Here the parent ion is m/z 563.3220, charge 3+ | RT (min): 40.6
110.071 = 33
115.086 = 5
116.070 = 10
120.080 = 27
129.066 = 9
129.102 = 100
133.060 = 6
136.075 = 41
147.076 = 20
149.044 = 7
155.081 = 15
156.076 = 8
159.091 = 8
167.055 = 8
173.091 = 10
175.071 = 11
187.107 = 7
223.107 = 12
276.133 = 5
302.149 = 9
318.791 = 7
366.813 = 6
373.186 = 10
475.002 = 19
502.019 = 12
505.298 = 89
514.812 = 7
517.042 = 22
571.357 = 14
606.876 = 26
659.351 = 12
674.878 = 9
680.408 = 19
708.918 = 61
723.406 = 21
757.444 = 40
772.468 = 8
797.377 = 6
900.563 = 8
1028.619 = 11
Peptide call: SSPGFAIQKIRVKAGE
Probability: 0.99
Alternatives: none found
Theoretical neutral mass: 1686.9417 Da | Error: +1.5 ppm | Share of listed intensity explained: 48% | Cleavages seen: 8 of 15 | Source protein: Lipoprotein lipase (LPL, P06858) | Organism: Homo sapiens | Measured neutral mass: 1686.944 Da
Annotation:
110.071 = 33 ?
115.086 = 5 ?
116.070 = 10 ?
120.080 = 27 F immonium
129.066 = 9 ?
129.102 = 100 ?
133.060 = 6 ?
136.075 = 41 ?
147.076 = 20 a2
149.044 = 7 ?
155.081 = 15 ?
156.076 = 8 ?
159.091 = 8 ?
167.055 = 8 ?
173.091 = 10 ?
175.071 = 11 b2
187.107 = 7 ?
223.107 = 12 ?
276.133 = 5 int. GFA
302.149 = 9 int. PGF
318.791 = 7 ?
366.813 = 6 ?
373.186 = 10 int. PGFA
475.002 = 19 ?
502.019 = 12 ?
505.298 = 89 y14+++
514.812 = 7 y9++
517.042 = 22 ?
571.357 = 14 y10++
606.876 = 26 y11++
659.351 = 12 ?
674.878 = 9 ?
680.408 = 19 y12++
708.918 = 61 y13++
723.406 = 21 ?
757.444 = 40 y14++
772.468 = 8 y7
797.377 = 6 ?
900.563 = 8 y8
1028.619 = 11 y9

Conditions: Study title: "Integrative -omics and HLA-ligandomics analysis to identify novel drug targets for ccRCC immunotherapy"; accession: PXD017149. Organism of origin: Homo sapiens. Experimental condition: material: tumor tissue; clinical group: clear cell renal cell carcinoma; extract: HLA class II peptides (Tü39 and L243 immunoprecipitation). Keep in mind that nobody digested this sample with a protease before measuring it. Setup: LTQ Orbitrap, HCD.